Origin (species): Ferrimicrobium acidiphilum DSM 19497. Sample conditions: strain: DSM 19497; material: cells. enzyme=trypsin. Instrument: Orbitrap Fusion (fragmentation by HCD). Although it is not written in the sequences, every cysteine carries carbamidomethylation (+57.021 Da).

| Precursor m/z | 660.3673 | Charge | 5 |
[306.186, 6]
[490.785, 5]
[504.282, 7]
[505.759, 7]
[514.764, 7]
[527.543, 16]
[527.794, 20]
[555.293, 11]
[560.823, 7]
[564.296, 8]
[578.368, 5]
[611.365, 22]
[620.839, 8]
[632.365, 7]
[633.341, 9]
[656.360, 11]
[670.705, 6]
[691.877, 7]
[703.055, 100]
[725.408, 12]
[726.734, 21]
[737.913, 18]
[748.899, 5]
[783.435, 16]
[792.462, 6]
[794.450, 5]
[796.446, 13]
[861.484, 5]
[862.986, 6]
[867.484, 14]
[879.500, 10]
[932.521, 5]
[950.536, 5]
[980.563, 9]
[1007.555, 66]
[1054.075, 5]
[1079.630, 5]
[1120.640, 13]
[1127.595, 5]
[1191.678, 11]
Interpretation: LLTHLVDSAGLAPGVEHLPNPSVIAANPPNRK
ID confidence: 0.99
Formula: C147H241N43O43
Explained intensity: 80%
Cleavages seen: 18 of 31
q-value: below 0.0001
Protein match: NAD-specific glutamate dehydrogenase (gdhB, A0A0D8FYP6)
Residues: 1212-1243
Taxon: Ferrimicrobium acidiphilum
Assigned peaks:
ion	m/z
y20(3+)	703.06
b10	1007.56
y5	611.37
y21(3+)	726.73
y14(2+)	737.91
y23(3+)	783.44
y8	867.48
b11	1120.64
y7	796.45
y6	725.41
b12	1191.68
b8	879.50
int(PGVEHL)	633.34
y9	980.56
y12(2+)	632.37
b10(2+)	504.28
b11(2+)	560.82
y19(3+)	670.71
y16(2+)	862.99
y5(2+)	306.19
b7	792.46
y20(2+)	1054.08
y9(2+)	490.79
y15(2+)	794.45
b9-H2O	932.52
y10	1079.63
b8-H2O	861.48
b5	578.37
b9	950.54